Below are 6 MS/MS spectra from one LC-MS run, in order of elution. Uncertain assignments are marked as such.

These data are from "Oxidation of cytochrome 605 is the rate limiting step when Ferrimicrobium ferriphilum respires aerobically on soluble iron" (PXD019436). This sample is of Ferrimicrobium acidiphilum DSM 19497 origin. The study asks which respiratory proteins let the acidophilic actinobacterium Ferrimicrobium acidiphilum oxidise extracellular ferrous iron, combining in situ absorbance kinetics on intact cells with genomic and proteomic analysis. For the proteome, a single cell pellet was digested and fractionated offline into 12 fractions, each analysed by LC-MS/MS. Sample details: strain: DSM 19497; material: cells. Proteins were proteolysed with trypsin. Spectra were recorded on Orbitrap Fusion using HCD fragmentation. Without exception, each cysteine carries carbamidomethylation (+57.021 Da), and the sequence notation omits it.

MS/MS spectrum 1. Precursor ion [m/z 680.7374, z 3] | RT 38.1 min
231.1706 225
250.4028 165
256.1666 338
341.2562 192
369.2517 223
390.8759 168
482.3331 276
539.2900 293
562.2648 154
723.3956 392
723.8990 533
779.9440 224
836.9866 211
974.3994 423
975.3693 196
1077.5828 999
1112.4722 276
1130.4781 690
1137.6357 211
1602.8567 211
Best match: LAALLLSPAIPQAAHGVIER
P(correct): 90%
Calculated mass: 2039.1891 Da | Error: +0.6 ppm | Protein: Methionine--tRNA ligase (metG, A0A0D8FYT4) | Species: Ferrimicrobium acidiphilum | Precursor neutral mass: 2039.190 Da
Assignments: [(1077.5828, "y(10)"), (539.2900, "y(10)^2"), (723.3956, "y(14)^2"), (779.9440, "y(15)^2"), (256.1666, "b(3)"), (369.2517, "b(4)"), (482.3331, "b(5)"), (341.2562, "a(4)"), (723.8990, "y(14)^2+i")]

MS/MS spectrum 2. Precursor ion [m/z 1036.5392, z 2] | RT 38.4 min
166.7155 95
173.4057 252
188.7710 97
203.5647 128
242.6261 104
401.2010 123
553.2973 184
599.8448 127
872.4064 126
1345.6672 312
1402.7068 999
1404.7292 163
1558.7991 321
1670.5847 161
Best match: SIAELGVGPTSQVLIMDDAR
P(correct): 60%
Competing matches: another sequence or form (confidence 40%)
Precursor neutral mass: 2071.064 Da
Assignments: [(1345.6672, "y(12)"), (1402.7068, "y(13)"), (1558.7991, "y(15)"), (401.2010, "b(4)"), (553.2973, "b(6)-18")]

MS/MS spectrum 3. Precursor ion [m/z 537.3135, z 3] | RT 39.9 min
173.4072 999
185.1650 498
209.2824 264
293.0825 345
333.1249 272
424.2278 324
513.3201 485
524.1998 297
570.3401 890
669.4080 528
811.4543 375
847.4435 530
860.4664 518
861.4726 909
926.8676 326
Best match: IAELSNLSIVGPLQR
P(correct): 60%
Competing matches: another sequence or form (confidence 40%)
Precursor neutral mass: 1608.919 Da
Assignments: [(513.3201, "y(4)"), (570.3401, "y(5)"), (669.4080, "y(6)")]

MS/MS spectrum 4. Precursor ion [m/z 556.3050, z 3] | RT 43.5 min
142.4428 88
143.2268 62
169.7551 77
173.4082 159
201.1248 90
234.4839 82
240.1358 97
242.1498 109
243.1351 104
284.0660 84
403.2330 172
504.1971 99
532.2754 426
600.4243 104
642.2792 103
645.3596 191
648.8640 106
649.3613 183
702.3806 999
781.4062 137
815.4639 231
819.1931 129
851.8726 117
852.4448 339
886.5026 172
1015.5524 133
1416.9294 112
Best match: GALEPLAEALGIEVER
P(correct): 99%
Calculated mass: 1665.8938 Da | Error: -0.3 ppm | Protein: Acetophenone carboxylase gamma subunit (apc3, A0A0D8FV97) | Species: Ferrimicrobium acidiphilum | Precursor neutral mass: 1665.893 Da
Assignments: [(403.2330, "y(3)"), (532.2754, "y(4)"), (645.3596, "y(5)"), (702.3806, "y(6)"), (815.4639, "y(7)"), (886.5026, "y(8)"), (1015.5524, "y(9)"), (648.8640, "y(12)^2"), (242.1498, "b(3)"), (781.4062, "b(8)"), (852.4448, "b(9)"), (243.1351, "internal LE")]

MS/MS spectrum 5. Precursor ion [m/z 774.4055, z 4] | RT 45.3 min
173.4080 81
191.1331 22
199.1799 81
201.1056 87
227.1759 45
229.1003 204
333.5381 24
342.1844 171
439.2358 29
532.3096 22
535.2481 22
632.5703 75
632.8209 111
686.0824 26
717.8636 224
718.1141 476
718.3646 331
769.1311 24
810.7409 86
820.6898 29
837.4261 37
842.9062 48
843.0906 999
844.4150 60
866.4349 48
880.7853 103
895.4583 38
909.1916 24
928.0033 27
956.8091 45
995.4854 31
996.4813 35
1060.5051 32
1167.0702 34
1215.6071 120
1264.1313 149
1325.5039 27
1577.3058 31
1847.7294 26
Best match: LIPMLPPTLEAELRPYQHEGFVWAMR
P(correct): 90%
Calculated mass: 3093.5932 Da | Error: -0.1 ppm | Protein: RNA polymerase-associated protein RapA (rapA, A0A0D8FVN3) | Species: Ferrimicrobium acidiphilum | Precursor neutral mass: 3093.593 Da
Assignments: [(866.4349, "y(7)"), (995.4854, "y(8)"), (895.4583, "y(14)^2"), (1167.0702, "y(19)^2"), (1215.6071, "y(20)^2"), (810.7409, "y(20)^3"), (1264.1313, "y(21)^2"), (843.0906, "y(21)^3"), (880.7853, "y(22)^3"), (956.8091, "y(24)^3"), (717.8636, "y(24)^4"), (227.1759, "b(2)"), (199.1799, "a(2)"), (201.1056, "internal PM-28"), (229.1003, "internal PM"), (342.1844, "internal IPM"), (439.2358, "internal PMLP"), (718.1141, "y(24)^4+i"), (718.3646, "y(24)^4+2i"), (996.4813, "y(8)+i")]

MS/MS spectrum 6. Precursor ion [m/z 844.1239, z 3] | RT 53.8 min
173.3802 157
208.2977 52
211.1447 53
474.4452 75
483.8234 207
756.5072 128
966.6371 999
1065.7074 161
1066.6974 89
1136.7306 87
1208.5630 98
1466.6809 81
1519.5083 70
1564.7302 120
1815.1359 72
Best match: YKGSDDVVEAGSWAVPIILELIR
P(correct): 60%
Competing matches: another sequence or form (confidence 40%)
Precursor neutral mass: 2529.350 Da
Assignments: [(756.5072, "y(6)"), (966.6371, "y(8)"), (483.8234, "y(8)^2"), (1065.7074, "y(9)"), (1136.7306, "y(10)"), (1208.5630, "b(12)"), (1564.7302, "b(15)"), (211.1447, "internal PI")]